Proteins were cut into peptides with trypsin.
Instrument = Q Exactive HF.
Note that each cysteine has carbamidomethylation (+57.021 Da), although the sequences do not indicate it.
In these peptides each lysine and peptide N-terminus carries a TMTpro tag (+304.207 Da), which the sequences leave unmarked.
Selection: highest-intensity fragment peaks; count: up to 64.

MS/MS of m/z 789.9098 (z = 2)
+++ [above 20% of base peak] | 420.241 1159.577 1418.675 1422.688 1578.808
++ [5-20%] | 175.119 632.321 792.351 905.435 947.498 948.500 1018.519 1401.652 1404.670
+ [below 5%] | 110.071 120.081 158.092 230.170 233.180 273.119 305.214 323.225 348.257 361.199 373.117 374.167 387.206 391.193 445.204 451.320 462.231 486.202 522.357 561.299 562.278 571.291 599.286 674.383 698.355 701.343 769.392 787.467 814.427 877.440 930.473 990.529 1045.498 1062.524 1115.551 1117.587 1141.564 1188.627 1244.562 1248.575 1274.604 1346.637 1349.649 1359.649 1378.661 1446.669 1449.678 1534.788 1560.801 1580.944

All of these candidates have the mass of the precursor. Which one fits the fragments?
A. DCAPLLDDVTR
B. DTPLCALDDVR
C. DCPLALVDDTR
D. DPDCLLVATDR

D
Matching b and y ions: 3 for A, 3 for B, 5 for C and 16 for D.

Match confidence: very strong, 99%
Interpreted peaks:
158.092 → y1-NH3
175.119 → y1
273.119 → y2-NH3
305.214 → tag ion
373.117 → internal PDC
374.167 → y3-NH3
387.206 → internal CLL
391.193 → y3
420.241 → b1
445.204 → y4-NH3
462.231 → y4
486.202 → internal PDCL
561.299 → y5
571.291 → y10-H2O 2+
599.286 → internal PDCLL
632.321 → b3
674.383 → y6
698.355 → internal PDCLLV
787.467 → y7
792.351 → b4
877.440 → a5
905.435 → b5
930.473 → y8-NH3
947.498 → y8
948.500 → y8 13C
990.529 → a6
1018.519 → b6
1045.498 → y9-NH3
1062.524 → y9
1117.587 → b7
1141.564 → y10-H2O
1159.577 → y10
1188.627 → b8
1578.808 → parent